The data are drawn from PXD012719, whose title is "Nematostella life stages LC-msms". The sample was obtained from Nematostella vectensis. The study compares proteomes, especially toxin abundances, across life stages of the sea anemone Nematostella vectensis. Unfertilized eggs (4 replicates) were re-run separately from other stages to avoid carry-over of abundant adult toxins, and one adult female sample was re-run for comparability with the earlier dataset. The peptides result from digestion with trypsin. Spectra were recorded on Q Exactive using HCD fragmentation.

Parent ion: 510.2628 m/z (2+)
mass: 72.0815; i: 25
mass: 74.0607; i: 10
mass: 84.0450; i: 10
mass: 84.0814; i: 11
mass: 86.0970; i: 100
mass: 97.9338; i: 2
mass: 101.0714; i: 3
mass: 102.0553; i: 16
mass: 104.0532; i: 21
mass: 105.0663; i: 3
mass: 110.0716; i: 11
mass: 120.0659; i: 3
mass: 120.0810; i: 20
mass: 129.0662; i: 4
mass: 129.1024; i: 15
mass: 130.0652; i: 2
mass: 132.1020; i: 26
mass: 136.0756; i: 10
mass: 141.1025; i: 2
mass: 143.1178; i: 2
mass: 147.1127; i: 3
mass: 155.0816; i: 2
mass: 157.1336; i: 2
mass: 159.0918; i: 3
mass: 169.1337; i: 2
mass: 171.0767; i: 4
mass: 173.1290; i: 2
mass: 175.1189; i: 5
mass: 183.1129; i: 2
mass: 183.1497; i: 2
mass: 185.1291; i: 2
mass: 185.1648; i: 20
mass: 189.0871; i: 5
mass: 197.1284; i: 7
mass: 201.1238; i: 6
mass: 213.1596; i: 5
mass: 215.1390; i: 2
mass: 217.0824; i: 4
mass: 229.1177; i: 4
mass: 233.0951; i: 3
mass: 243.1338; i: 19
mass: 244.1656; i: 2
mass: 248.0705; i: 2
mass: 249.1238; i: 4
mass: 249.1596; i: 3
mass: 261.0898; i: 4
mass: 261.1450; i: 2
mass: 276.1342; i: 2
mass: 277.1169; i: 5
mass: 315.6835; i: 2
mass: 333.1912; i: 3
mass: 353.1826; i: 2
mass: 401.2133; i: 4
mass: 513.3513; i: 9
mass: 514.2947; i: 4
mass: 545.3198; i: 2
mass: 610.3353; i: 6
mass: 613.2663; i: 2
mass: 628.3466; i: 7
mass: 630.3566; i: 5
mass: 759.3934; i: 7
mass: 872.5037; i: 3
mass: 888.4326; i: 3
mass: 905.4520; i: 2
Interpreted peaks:
ion	m/z
T immonium	74.06
E-18 immonium	84.05
K-17 immonium	84.08
L/I immonium	86.10
E immonium	102.06
M immonium	104.05
F immonium	120.08
y1	132.10
int GP	155.08
int TM	233.10
y2-18	243.13
int ME	261.09
y2	261.15
b3	333.19
int GPPT	353.18
b6-18	610.34
b6	628.35
b7	759.39
b8	888.43
Top hit: KFGPPTMEL (prob. 95%)
Modifications: none
Calculated mass: 1018.5158 Da
Precursor mass error: -4.6 ppm
Bonds covered: 4 of 8
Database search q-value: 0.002
Neutral mass: 1018.511 Da
Order not shown by the fragments: K1-G3, P4-T6